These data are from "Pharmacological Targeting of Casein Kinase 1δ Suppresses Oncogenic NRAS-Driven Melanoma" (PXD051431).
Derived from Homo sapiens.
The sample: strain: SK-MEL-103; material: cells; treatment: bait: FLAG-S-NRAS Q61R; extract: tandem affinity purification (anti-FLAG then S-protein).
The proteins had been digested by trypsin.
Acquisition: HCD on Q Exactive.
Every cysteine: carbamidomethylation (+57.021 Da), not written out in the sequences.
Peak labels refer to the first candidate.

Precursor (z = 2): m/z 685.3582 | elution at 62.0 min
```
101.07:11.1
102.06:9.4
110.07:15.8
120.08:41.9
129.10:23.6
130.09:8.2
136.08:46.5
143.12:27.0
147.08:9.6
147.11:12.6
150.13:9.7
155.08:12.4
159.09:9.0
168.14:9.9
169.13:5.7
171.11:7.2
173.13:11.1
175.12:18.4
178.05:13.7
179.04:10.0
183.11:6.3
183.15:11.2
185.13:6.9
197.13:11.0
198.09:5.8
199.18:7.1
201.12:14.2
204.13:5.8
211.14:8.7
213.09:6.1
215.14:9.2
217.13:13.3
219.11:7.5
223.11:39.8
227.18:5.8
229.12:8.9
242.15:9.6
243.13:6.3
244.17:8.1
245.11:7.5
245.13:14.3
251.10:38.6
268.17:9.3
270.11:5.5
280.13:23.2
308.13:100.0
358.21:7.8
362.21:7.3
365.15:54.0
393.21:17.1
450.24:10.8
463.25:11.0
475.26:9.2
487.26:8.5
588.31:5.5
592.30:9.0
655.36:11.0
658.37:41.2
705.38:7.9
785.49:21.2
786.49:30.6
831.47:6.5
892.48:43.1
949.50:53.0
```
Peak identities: nothing assigned
Candidates: none found